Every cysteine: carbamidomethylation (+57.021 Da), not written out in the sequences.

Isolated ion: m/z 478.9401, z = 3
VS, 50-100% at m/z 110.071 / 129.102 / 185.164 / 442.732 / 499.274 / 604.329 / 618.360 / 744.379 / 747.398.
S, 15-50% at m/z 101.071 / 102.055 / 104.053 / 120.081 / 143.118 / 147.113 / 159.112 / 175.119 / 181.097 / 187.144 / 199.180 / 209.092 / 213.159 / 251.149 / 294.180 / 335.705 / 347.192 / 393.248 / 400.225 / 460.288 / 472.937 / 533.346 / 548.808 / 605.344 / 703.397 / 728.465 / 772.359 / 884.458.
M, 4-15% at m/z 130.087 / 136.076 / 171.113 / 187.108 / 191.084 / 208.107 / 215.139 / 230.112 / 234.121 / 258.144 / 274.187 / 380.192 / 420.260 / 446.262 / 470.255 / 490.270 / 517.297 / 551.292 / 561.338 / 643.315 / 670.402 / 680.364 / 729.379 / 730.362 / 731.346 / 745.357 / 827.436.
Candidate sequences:
#1 QPLVLHEGTSVVR	0.99
Modified residues: none; Elemental formula: C63H107N19O19; Matched intensity: 59%
Explained peaks: 101.07 a1 | 102.06 imm E | 110.07 imm H | 159.11 internal SV-28 | 175.12 y1 | 185.16 internal LV-28 | 187.11 internal SV | 208.11 b2-18 | 209.09 b2-17 | 213.16 internal LV | 251.15 internal LH | 274.19 y2 | 335.71 b6-18^2 | 380.19 internal LHE | 400.23 b7-18^2 | 420.26 b4-18 | 442.73 y8^2 | 460.29 y4 | 472.94 precursor-18^3 | 490.27 y9-18^2 | 499.27 y9^2 | 533.35 b5-18 | 548.81 y10^2 | 561.34 y5 | 605.34 y11^2 | 618.36 y6 | 670.40 b6-18 | 747.40 y7 | 884.46 y8

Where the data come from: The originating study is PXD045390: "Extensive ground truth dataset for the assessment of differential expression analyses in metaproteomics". Enzyme used for proteolysis: trypsin. Spectra were recorded on Orbitrap Exploris 480 using HCD fragmentation.